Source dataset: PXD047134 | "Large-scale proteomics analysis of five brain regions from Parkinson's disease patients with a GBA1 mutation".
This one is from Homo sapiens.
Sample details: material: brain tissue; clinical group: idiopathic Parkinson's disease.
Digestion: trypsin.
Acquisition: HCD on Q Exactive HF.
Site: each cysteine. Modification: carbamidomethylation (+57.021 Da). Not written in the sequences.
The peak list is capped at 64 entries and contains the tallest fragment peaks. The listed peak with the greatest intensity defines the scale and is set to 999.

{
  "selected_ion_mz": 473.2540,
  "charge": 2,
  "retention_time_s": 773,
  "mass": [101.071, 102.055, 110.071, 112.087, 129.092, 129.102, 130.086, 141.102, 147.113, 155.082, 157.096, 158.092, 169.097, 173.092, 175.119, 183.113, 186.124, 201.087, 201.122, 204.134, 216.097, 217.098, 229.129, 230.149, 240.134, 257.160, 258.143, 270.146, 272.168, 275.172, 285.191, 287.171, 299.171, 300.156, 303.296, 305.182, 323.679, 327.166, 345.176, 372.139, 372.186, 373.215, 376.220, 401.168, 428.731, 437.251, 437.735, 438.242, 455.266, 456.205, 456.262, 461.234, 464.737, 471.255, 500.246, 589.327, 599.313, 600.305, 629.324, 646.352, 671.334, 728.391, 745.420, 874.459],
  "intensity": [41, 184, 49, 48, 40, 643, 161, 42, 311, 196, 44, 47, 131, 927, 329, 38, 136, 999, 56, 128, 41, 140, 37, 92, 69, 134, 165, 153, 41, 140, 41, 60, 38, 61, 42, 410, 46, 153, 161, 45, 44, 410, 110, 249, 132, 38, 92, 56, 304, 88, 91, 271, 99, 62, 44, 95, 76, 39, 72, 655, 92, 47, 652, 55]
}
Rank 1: AEVGKGEQK
Confidence: 99%
Other possibilities: nothing close
Chemical formula: C39H68N12O15
Precursor mass error: +0.8 ppm
Explained intensity: 66%
From protein: Neurofilament medium polypeptide (NEFM, P07197)
Species: Homo sapiens
Ion assignments: y1 147.113; y2 275.172; y4 461.234; y5 589.327; y6 646.352; y6++ 323.679; y7 745.420; y7++ 373.215; y8 874.459; y8++ 437.735; b2 201.087; b3 300.156; b7 671.334; y1-H2O 129.102; y1-NH3 130.086; y2-H2O 257.160; y2-NH3 258.143; y6-NH3 629.324; y7-NH3 728.391; y8-H2O++ 428.731; b7-H2O++ 327.166; a2 173.092; prec-NH3++ 464.737; internal-VG 157.096; internal-GK 186.124; internal-VGK 285.191; internal-GKGE 372.186; imm Q 101.071; imm E 102.055